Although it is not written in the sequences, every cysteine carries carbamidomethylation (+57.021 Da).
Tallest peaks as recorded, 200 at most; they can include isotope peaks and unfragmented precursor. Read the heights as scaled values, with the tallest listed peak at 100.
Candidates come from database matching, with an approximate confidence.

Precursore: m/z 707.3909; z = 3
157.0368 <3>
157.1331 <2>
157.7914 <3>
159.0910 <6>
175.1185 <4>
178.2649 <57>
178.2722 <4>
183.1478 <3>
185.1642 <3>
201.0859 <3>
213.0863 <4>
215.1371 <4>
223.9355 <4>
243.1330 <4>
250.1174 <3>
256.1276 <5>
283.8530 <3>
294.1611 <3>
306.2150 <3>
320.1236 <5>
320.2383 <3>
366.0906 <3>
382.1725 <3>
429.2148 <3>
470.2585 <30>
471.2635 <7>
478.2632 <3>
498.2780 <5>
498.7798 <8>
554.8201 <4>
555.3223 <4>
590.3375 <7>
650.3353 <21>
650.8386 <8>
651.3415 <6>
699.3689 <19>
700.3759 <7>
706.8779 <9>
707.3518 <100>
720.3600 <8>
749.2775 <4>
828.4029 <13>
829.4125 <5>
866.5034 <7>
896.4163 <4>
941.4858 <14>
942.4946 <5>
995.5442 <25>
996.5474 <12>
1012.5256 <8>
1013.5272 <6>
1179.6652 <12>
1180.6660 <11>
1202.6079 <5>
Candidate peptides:
1. RPLLLSADELALETQPPEK, 90%
Elemental formula: C94H158N24O31
Monoisotopic mass: 2119.1525 Da
Mass error: -0.8 ppm
Explained intensity: 41%
Bond coverage: 7 of 18
From protein: Major facilitator superfamily domain-containing protein 4A (MFSD4A, A0A096N405)
Protein positions: 254-272
Residues the ladder does not order: R1-D8, T14-Q15, P16-K19
Assigned peaks: 175.1185: b3-H2O++ | 215.1371: int. EL-CO | 243.1330: int. EL | 470.2585: y4+ | 471.2635: y4+ isotope | 498.2780: b9++ | 554.8201: b10++ | 555.3223: b10++ isotope | 590.3375: b11++ | 699.3689: y6+ | 700.3759: y6+ isotope | 828.4029: y7+ | 829.4125: y7+ isotope | 866.5034: b8+ | 941.4858: y8+ | 942.4946: y8+ isotope | 995.5442: b9+ | 996.5474: b9+ isotope | 1012.5256: y9+ | 1013.5272: y9+ isotope | 1179.6652: b11+ | 1180.6660: b11+ isotope

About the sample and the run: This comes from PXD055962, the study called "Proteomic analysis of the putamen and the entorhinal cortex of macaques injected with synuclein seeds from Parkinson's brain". Peptides were generated by digestion with trypsin. Run on Orbitrap Fusion Lumos, fragmented with HCD.